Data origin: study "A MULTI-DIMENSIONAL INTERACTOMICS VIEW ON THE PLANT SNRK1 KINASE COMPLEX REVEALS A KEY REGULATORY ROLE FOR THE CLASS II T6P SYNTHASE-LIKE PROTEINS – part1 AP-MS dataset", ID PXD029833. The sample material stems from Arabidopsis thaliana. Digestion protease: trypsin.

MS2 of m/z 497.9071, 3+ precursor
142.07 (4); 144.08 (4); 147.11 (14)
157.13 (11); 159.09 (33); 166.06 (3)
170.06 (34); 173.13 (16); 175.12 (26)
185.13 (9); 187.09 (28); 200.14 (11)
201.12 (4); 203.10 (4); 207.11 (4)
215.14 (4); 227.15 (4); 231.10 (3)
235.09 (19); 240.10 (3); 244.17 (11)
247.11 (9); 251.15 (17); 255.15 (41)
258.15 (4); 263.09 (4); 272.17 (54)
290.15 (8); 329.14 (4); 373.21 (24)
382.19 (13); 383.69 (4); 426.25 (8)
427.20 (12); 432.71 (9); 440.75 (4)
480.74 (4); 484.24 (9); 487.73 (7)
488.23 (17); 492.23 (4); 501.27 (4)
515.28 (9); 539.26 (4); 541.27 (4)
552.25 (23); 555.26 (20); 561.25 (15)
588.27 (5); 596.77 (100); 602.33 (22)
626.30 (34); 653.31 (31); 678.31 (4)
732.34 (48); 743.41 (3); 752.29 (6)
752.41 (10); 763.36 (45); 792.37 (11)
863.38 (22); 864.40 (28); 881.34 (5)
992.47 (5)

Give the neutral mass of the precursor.
Taking the proton mass 1.00728 off the m/z and then multiplying by 3 gives 1490.699 Da.

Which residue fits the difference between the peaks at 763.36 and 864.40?
They sit 101.04 apart, and that matches threonine (T) (residue mass 101.05).

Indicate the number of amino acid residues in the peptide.
It has 12 residues.

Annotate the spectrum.
- 175.12: y1+ +R
- 290.15: y2+ +D
- 427.20: y3+ +H
- 555.26: y4+ +Q
- 626.30: y5+ +A
- 763.36: y6+ +H
- 382.19: y6++
- 864.40: y7+ +T
- 432.71: y7++
- 992.47: y8+ +Q
- 561.25: y9++ +E
- 596.77: y10++ +A
- 653.31: y11++ +I
- 487.73: y8-H2O++
- 488.23: y8-NH3++
- 552.25: y9-H2O++
- 588.27: y10-NH3++
- 272.17: a2+
- 492.23: p-NH3+++
- 157.13: IA-CO internal
- 185.13: IA internal
- 329.14: AEQ internal
- 159.09: imm(W)

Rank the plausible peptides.
WIAEQTHAQHDR, high

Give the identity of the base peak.
Peak at m/z 596.77, assigned y10++: the last 10 residues (AEQTHAQHDR), charge 2+.

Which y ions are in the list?
y1, y2, y3, y4, y5, y6, y7, y8, y9, y10 and y11.

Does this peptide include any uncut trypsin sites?
Missed cleavages: none.

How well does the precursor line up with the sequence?
Theory gives m/z 497.9078; the error is then -1.3 ppm.